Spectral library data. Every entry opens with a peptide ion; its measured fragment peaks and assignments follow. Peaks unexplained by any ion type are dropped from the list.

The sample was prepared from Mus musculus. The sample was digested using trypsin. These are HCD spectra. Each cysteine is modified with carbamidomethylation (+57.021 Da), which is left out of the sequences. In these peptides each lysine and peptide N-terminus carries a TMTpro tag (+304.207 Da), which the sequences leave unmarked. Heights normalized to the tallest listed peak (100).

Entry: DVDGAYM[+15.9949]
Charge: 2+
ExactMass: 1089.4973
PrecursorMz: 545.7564
MZ: [136.076, 166.053, 265.118, 305.214, 329.116, 420.241, 513.757, 519.312, 634.336, 691.358, 734.400, 744.384, 762.394, 897.464, 907.446, 925.458]
int: [50, 100, 12, 5, 37, 11, 6, 5, 15, 29, 21, 5, 80, 11, 3, 32]
ann: ["Y immonium", "y(1)", "y(2)-CH4SO", "cleaved tag", "y(2)", "b(1)", "p-CH4SO^2+", "b(2)", "b(3)", "b(4)", "a(5)", "b(5)-H2O", "b(5)", "a(6)", "b(6)-H2O", "b(6)"]
Posterior probability: 99%

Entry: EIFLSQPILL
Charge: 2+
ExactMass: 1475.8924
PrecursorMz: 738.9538
MZ: [120.081, 183.113, 183.149, 198.087, 201.123, 211.144, 216.098, 227.175, 245.186, 324.228, 339.203, 434.257, 455.323, 519.347, 547.341, 666.414, 694.409, 779.498, 807.493, 866.531, 876.515, 894.526, 994.589, 1004.573, 1022.584, 1232.722]
int: [16, 3, 70, 2, 2, 37, 13, 2, 15, 13, 3, 17, 15, 3, 36, 4, 100, 4, 61, 2, 24, 25, 11, 45, 79, 5]
ann: ["F immonium", "int LS-H2O", "int PI-CO", "int SQ-H2O", "int LS", "int PI", "int SQ", "y(2)-H2O", "y(2)", "int PIL", "int QPI", "b(1)", "y(4)", "a(2)", "b(2)", "a(3)", "b(3)", "a(4)", "b(4)", "a(5)", "b(5)-H2O", "b(5)", "a(6)", "b(6)-H2O", "b(6)", "b(8)"]
Posterior probability: 99%

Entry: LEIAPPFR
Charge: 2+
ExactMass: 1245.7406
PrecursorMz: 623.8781
MZ: [120.081, 175.119, 402.214, 418.299, 499.266, 516.293, 547.342, 587.330, 614.873, 660.426, 700.414, 731.463, 829.457]
int: [36, 57, 13, 25, 63, 49, 39, 16, 10, 37, 42, 100, 38]
ann: ["F immonium", "y(1)", "y(3)-NH3", "b(1)", "y(4)-NH3", "y(4)", "b(2)", "y(5)", "p-H2O^2+", "b(3)", "y(6)", "b(4)", "y(7)"]
Posterior probability: 99%

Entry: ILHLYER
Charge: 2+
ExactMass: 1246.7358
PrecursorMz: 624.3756
MZ: [136.076, 175.119, 305.215, 418.298, 531.384, 615.862, 668.443, 830.450, 1073.631]
int: [18, 100, 19, 35, 28, 22, 28, 33, 33]
ann: ["Y immonium", "y(1)", "cleaved tag", "b(1)", "b(2)", "p-NH3^2+", "b(3)", "y(6)", "b(6)"]
Posterior probability: 90%